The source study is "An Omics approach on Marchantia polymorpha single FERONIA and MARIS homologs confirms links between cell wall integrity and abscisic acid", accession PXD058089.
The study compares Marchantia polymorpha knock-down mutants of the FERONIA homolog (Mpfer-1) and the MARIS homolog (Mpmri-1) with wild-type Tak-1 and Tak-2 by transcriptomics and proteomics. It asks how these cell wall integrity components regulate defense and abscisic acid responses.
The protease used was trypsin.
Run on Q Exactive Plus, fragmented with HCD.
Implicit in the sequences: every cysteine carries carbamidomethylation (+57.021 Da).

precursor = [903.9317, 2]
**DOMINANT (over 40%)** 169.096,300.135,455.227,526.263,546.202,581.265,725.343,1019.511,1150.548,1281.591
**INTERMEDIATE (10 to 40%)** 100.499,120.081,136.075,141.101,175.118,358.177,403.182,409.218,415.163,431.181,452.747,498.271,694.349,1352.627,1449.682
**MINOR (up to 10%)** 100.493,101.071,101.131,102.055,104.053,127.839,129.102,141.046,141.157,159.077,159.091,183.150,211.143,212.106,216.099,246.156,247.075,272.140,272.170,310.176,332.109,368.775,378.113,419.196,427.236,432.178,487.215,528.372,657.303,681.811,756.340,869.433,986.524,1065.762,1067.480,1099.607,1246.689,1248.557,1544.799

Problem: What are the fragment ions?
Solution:
- 175.118: y1
- 246.156: y2
- 409.218: y3
- 581.265: y5
- 694.349: y6
- 452.747: y8²⁺
- 1019.511: y9
- 1150.548: y10
- 1281.591: y11
- 1352.627: y12
- 1449.682: y13
- 725.343: y13²⁺
- 358.177: b3
- 455.227: b4
- 526.263: b5
- 657.303: b6
- 498.271: a5
- 141.101: internal PA-CO
- 169.096: internal PA
- 183.150: internal PI-CO
- 211.143: internal PI
- 247.075: internal MD
- 300.135: internal PAM
- 378.113: internal MMD
- 546.202: internal PAMMD
- 101.071: Imm-Q
- 104.053: Imm-M
- 120.081: Imm-F
- 136.075: Imm-Y

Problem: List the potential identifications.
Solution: [Gln->pyro-Glu]-QFVPAMMDPILGDYAR
Probability correct: 0.99

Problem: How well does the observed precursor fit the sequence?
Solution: Calculated m/z: 903.9313; error: +0.4 ppm.

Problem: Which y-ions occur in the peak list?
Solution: y1, y2, y3, y5, y6, y8, y9, y10, y11, y12 and y13.